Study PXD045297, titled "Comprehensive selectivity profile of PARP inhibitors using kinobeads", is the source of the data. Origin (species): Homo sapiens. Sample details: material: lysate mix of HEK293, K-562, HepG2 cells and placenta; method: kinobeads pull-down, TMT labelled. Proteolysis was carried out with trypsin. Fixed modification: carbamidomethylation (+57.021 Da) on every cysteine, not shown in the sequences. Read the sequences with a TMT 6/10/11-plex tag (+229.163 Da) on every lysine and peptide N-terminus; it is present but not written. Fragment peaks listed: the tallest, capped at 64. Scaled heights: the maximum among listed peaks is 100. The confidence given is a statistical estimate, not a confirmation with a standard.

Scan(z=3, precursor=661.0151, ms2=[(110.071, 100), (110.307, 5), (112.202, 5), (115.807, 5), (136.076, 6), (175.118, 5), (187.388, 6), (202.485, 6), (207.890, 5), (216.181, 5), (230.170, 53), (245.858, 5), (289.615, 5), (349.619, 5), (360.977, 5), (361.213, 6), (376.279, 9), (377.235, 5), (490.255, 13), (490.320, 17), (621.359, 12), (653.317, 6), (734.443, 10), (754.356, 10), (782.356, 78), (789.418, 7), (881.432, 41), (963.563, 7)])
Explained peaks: 376.28 is y1, 490.32 is y2, 621.36 is y3, 734.44 is y4, 963.56 is y6, 361.21 is b1, 490.26 is b2, 653.32 is b3, 782.36 is b4, 881.43 is b5, 110.07 is Imm-H, 136.08 is Imm-Y, 230.17 is tag ion
Top candidate: MEYEVHTQLMNK [99%]
Formula: C81[13C]8H143N19[15N]2O25S2
Calculated monoisotopic mass: 1980.0214 Da
Error: +1.0 ppm
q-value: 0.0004
Protein: C2 domain-containing protein 5 (C2CD5, Q86YS7)
Location: 541-552
Species: Homo sapiens
Precursor neutral mass: 1980.023 Da
Termini: one end was not made by the enzyme
Order not shown by the fragments: T7-Q8